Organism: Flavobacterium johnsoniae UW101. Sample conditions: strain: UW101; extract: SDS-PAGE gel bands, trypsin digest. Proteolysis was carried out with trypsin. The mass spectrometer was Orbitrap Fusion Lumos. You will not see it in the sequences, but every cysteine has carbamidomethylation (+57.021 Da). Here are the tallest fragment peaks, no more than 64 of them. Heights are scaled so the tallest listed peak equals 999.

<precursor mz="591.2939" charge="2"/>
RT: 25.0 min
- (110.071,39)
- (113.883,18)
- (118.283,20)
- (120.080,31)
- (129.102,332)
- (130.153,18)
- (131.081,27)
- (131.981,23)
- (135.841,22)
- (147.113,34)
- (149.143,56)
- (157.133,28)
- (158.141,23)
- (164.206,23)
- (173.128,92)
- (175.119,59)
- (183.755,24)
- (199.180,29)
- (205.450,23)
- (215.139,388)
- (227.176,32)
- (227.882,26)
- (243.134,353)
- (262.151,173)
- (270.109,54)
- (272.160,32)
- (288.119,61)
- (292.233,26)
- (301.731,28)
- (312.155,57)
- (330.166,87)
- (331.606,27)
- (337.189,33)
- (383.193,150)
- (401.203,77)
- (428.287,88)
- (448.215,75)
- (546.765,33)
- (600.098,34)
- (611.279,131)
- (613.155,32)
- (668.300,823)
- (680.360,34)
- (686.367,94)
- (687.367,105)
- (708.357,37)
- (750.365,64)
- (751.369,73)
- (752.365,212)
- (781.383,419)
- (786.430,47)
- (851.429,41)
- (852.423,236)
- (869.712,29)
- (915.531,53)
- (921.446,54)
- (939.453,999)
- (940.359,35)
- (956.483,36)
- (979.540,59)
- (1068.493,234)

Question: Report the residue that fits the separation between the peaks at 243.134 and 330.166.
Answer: The separation is 87.032, consistent with serine (S) at residue mass 87.032.

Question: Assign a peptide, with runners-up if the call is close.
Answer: {"IESAIGYGESR": 0.99}

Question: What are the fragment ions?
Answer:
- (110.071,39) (?)
- (113.883,18) (?)
- (118.283,20) (?)
- (120.080,31) (?)
- (129.102,332) (?)
- (130.153,18) (?)
- (131.081,27) (?)
- (131.981,23) (?)
- (135.841,22) (?)
- (147.113,34) (?)
- (149.143,56) (?)
- (157.133,28) (?)
- (158.141,23) (?)
- (164.206,23) (?)
- (173.128,92) (?)
- (175.119,59) (y1+)
- (183.755,24) (?)
- (199.180,29) (?)
- (205.450,23) (?)
- (215.139,388) (a2+)
- (227.176,32) (?)
- (227.882,26) (?)
- (243.134,353) (b2+)
- (262.151,173) (y2+)
- (270.109,54) (internal ESA-H2O)
- (272.160,32) (internal SAI)
- (288.119,61) (internal ESA)
- (292.233,26) (?)
- (301.731,28) (?)
- (312.155,57) (b3-H2O+)
- (330.166,87) (b3+)
- (331.606,27) (?)
- (337.189,33) (?)
- (383.193,150) (b4-H2O+)
- (401.203,77) (b4+)
- (428.287,88) (?)
- (448.215,75) (y4+)
- (546.765,33) (?)
- (600.098,34) (?)
- (611.279,131) (y5+)
- (613.155,32) (?)
- (668.300,823) (y6+)
- (680.360,34) (?)
- (686.367,94) (?)
- (687.367,105) (?)
- (708.357,37) (?)
- (750.365,64) (?)
- (751.369,73) (?)
- (752.365,212) (?)
- (781.383,419) (y7+)
- (786.430,47) (?)
- (851.429,41) (?)
- (852.423,236) (y8+)
- (869.712,29) (?)
- (915.531,53) (?)
- (921.446,54) (y9-H2O+)
- (939.453,999) (y9+)
- (940.359,35) (?)
- (956.483,36) (?)
- (979.540,59) (?)
- (1068.493,234) (y10+)

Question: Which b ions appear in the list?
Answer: b2, b3 and b4.